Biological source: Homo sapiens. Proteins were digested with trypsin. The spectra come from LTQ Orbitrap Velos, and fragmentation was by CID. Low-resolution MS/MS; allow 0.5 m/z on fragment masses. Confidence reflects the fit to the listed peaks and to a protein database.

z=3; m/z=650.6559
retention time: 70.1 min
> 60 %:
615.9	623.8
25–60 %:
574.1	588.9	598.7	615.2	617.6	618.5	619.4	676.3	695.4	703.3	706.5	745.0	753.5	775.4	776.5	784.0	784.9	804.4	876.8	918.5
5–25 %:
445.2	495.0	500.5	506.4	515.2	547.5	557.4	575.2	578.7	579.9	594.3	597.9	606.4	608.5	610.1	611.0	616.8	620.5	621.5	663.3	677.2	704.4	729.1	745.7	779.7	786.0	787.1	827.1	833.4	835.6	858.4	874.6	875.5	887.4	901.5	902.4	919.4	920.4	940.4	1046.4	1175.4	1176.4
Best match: C(+57.02)K(+8.01)IEHVEQNTEEFLR(+10.01) (99%)
Elemental formula: C70[13C]12H130N18[15N]6O28S
Organism: Homo sapiens
Observed mass: 1948.946 Da
Fragment annotation: 445.2 y3 +FLR(+10.01); 703.3 y5 +EE; 804.4 y6 +T; 918.5 y7 +N; 1046.4 y8 +Q; 1175.4 y9 +E; 706.5 y11²⁺ +HV; 676.3 b5; 775.4 b6 +V; 753.5 b12²⁺; 574.1 b9²⁺ or y4; 704.4 y5 isotope; 919.4 y7 isotope